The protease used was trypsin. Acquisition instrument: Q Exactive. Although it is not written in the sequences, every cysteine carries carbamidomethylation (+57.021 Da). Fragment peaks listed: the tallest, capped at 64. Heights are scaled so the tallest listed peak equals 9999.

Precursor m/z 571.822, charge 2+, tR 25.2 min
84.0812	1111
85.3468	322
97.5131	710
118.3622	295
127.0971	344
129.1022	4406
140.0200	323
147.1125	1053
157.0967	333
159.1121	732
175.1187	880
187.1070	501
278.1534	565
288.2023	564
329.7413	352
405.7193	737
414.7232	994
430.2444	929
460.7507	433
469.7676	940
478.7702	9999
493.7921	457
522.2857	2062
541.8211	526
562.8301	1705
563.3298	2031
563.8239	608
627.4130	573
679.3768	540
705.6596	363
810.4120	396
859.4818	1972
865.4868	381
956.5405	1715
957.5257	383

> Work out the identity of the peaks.
147.1125 (y1); 278.1534 (y2); 859.4818 (y7); 430.2444 (y7^2); 956.5405 (y8); 478.7702 (y8^2); 522.2857 (y9^2); 187.1070 (b2); 865.4868 (b8); 129.1022 (y1-18); 469.7676 (y8-18^2); 159.1121 (a2); 84.0812 (immonium K-17)

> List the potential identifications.
VSPPKRAEMK
Match probability: 0.99